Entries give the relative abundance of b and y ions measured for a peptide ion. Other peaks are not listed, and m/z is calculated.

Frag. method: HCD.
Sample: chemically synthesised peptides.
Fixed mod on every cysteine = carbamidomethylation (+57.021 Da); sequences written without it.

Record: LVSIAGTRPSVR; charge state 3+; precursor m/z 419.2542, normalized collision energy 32
175.119	80	y1
213.160	60	b2
386.725	30	y7++
422.243	90	y8++
458.272	60	y4
478.785	60	y9++
522.301	999	y10++
571.836	180	y11++

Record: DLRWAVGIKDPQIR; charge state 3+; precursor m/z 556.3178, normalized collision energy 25
513.314	799	y4
577.819	999	b10++
628.341	200	y5

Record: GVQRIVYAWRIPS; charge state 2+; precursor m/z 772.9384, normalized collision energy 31
157.097	40	b2
203.103	370	y2
285.156	60	b3
316.187	70	y3
441.257	200	b4
472.288	60	y4
554.341	120	b5
615.349	999	b10++
630.864	50	y10++
653.409	100	b6
671.891	350	b11++
694.893	20	y11++
720.417	160	b12++
729.404	480	y6
816.473	80	b7
887.510	180	b8
892.468	180	y7
991.536	210	y8
1073.589	50	b9
1104.620	190	y9

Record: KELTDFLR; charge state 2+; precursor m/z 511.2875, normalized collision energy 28
175.119	240	y1
258.145	80	b2
288.203	40	y2
371.229	80	b3
435.271	310	y3
550.298	160	y4
587.304	60	b5
651.346	460	y5
764.430	999	y6
847.456	40	b7
893.473	999	y7

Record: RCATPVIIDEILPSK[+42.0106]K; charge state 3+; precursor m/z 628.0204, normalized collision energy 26
147.113	80	y1
293.642	20	b5++
317.218	30	y2
399.718	220	b7++
404.250	20	y3
456.260	160	b8++
489.224	60	b4
501.303	999	y4
513.774	190	b9++
578.295	310	b10++
614.387	420	y5
634.837	60	b11++
685.345	579	b6
727.471	200	y6
798.429	749	b7
856.514	170	y7
911.513	150	b8
971.541	380	y8
1026.540	80	b9
1084.625	120	y9
1155.583	340	b10
1268.667	50	b11

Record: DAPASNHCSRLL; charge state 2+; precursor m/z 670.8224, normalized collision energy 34
132.102	10	y1
187.071	50	b2
284.124	100	b3
355.161	30	b4
393.208	70	y6++
401.287	30	y3
442.193	10	b5
450.229	30	y7++
488.319	90	y4
493.745	170	y8++
529.264	120	y9++
548.733	40	b10++
577.790	999	y10++
605.275	30	b11++
613.309	130	y11++
648.350	210	y5
693.295	20	b7
785.409	190	y6
899.452	130	y7
986.484	210	y8
1057.521	150	y9
1154.573	110	y10

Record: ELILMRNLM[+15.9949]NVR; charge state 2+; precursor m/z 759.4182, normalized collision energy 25
175.119	599	y1
243.134	300	b2
356.218	160	b3
388.230	100	y3
469.302	90	b4
535.266	110	y4
622.828	180	b10++
648.350	80	y5
672.362	100	b11++
694.897	999	y11++
756.444	120	b6
762.393	240	y6
1130.606	100	b9
1244.649	90	b10
1343.717	250	b11

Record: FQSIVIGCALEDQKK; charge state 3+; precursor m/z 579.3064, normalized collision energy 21
276.134	266	b2
363.166	25	b3
524.758	25	y9++
581.300	51	y10++
630.834	114	y11++
687.376	89	y12++
730.893	999	y13++
794.922	51	y14++

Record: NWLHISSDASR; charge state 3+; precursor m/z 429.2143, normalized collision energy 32
167.098	20	y3++
175.119	160	y1
262.151	150	y2
301.130	60	b2
333.188	559	y3
414.214	20	b3
436.715	509	y8++
448.215	300	y4
493.257	230	y9++
512.746	10	b9++
535.247	519	y5
551.273	30	b4
622.279	999	y6
735.363	639	y7
872.422	130	y8
985.506	20	y9

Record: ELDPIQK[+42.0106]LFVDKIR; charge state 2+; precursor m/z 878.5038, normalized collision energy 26
175.119	40	y1
358.161	20	b3
416.298	60	y3
531.325	40	y4
568.298	20	b5
594.859	40	y9++
630.393	40	y5
696.356	20	b6
699.927	999	y11++
757.440	210	y12++
777.462	90	y6
813.983	30	y13++
866.462	50	b7
890.546	110	y7
979.546	30	b8
1060.651	110	y8
1188.710	130	y9
1301.794	20	y10
1398.847	70	y11

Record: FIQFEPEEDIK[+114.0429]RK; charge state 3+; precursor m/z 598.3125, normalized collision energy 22
261.160	200	b2
389.218	110	b3
536.287	10	b4
564.804	170	y8++
629.325	100	y9++
665.329	10	b5
702.859	519	y10++
766.889	999	y11++
823.431	60	y12++
1128.601	20	y8

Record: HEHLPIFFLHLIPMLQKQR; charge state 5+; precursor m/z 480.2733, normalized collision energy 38
175.119	322	y1
202.587	97	b3++
267.109	435	b2
303.178	177	y2
307.656	97	b5++
336.711	32	y5++
402.231	32	y6++
404.168	403	b3
424.561	113	b10+++
431.272	290	y3
437.732	48	b7++
450.758	226	y7++
462.256	32	b11+++
507.300	32	y8++
511.266	113	b8++
517.252	274	b4
559.331	322	y4
567.808	32	b9++
632.371	32	y10++
636.338	113	b10++
672.415	322	y5
692.880	48	b11++
803.456	161	y6
874.457	32	b7
900.508	999	y7
1013.592	177	y8
1126.677	113	y9
1134.609	97	b9